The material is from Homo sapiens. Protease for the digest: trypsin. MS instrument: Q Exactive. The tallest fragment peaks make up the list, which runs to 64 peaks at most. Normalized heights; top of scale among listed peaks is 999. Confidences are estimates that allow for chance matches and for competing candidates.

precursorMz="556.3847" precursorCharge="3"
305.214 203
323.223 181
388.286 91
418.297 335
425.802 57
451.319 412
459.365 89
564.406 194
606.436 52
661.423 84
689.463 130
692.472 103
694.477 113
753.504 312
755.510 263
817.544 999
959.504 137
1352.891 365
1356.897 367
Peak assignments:
y1: 451.319
y2: 564.406
y5: 817.544
b1: 418.297
b2++: 425.802
tag ion: 305.214
Peptide: [TMTpro]-LK[TMTpro]PGVIK[TMTpro] (95%)
Chemical formula: C60[13C]21H142N12[15N]6O17; Calculated mass: 1666.1327 Da; Precursor error: -0.3 ppm; Cleavages seen: 4 of 6; From protein: LIM domain only protein 7 (LMO7, Q8WWI1); Position in protein: 104-110; Precursor neutral mass: 1666.132 Da; Residues whose order the peaks leave open: P3-V5